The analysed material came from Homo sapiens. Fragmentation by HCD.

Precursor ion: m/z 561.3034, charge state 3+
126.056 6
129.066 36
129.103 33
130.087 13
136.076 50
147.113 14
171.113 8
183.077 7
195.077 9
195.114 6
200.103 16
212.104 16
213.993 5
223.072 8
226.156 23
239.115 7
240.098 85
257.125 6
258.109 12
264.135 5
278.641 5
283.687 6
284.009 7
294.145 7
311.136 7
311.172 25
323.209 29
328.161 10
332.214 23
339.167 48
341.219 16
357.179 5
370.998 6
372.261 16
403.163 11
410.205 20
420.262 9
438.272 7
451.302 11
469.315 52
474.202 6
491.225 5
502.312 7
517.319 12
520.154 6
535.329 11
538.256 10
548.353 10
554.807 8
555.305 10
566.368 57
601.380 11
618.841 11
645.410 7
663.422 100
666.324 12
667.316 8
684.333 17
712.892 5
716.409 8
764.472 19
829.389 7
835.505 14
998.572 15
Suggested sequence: QQ[Deamidated]VAQQYATPPPPKK (prob. 30%); Q[Deamidated]QVAQQYATPPPPKK (prob. 30%); QQVAQ[Deamidated]QYATPPPPKK (prob. 25%); QQVAQQ[Deamidated]YATPPPPKK (prob. 15%)
Localization is not certain.
Protein match: RING1 and YY1-binding protein (RYBP, Q8N488) | Position in protein: 64-78 | Neutral mass: 1680.888 Da
Ions assigned (top candidate): 147.113 -> y(1); 372.261 -> y(3); 469.315 -> y(4); 566.368 -> y(5); 283.687 -> y(5)++; 663.422 -> y(6); 332.214 -> y(6)++; 764.472 -> y(7); 835.505 -> y(8); 998.572 -> y(9); 258.109 -> b(2); 357.179 -> b(3); 684.333 -> b(6); 129.103 -> y(1)-H2O; 130.087 -> y(1)-NH3; 451.302 -> y(4)-H2O; 554.807 -> y(10)-H2O++; 618.841 -> y(11)-H2O++; 240.098 -> b(2)-H2O; 339.167 -> b(3)-H2O; 410.205 -> b(4)-H2O; 666.324 -> b(6)-H2O; 829.389 -> b(7)-H2O; 555.305 -> prec-H2O+++; 171.113 -> internal-VA; 195.114 -> internal-PP; 200.103 -> internal-AQ; 226.156 -> internal-PK; 257.125 -> internal-QQ; 323.209 -> internal-PPK; 328.161 -> internal-AQQ; 420.262 -> internal-PPPK; 491.225 -> internal-AQQY; 517.319 -> internal-PPPPK; 136.076 -> imm. Y